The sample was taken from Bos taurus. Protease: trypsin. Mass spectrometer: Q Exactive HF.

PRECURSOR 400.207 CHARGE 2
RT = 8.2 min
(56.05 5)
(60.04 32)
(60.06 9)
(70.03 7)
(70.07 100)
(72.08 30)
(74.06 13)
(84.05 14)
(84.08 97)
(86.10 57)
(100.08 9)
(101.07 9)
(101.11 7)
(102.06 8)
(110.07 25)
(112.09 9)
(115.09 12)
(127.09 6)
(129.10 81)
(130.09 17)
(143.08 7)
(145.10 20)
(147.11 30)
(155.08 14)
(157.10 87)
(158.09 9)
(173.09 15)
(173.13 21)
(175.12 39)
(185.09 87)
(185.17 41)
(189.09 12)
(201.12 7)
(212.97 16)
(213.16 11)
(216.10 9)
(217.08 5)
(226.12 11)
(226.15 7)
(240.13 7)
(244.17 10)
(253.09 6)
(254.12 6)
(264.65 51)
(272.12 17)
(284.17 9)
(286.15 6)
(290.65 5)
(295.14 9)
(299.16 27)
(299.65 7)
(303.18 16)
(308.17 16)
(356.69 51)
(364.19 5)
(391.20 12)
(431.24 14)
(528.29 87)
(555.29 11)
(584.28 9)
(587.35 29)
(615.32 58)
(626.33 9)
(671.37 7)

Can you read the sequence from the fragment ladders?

Precursor m/z 400.207 at 2+ works out to 798.399 Da neutral mass.

y series, C-terminal end first, starting from the mass of water plus a proton (19.018):
y1 175.12: +156.10 = R
y2 303.18: +128.06 = Q
y3 431.24: +128.06 = Q
y4 528.29: +97.05 = P
y5 615.32: +87.03 = S
From: last y ion; to: whole peptide (MH+); difference: 184.09 = perhaps P + S (order unknown)

Take a proton (1.007) as the start and read the b series from the N-terminus:
b2 185.09: +184.08 = perhaps P + S (order unknown)
b3 272.12: +87.03 = S

What the steps support is [gap 184.08]SPQQR; they leave the rest open.

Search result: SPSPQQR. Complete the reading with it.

SP accounts for the 184.08 gap (calc. 184.085).
The peptide's calculated mass is 798.398 Da.

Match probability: 99%
Ion assignments: 70.07 is imm P | 185.09 is b2 | 528.29 is y4 | 157.10 is a2 | 615.32 is y5 | 264.65 is y4++ | 356.69 is y6++ | 175.12 is y1 | 60.04 is a1 | 299.16 is y5-H2O++ | 272.12 is b3 | 308.17 is y5++ | 303.18 is y2 | 431.24 is y3 | 84.05 is imm Q-NH3 | 391.20 is p-H2O++ | 226.12 is internal-PQ | 101.07 is imm Q | 158.09 is y1-NH3 | 112.09 is imm R-NH3 | 299.65 is y5-NH3++ | 286.15 is y2-NH3 | 254.12 is b3-H2O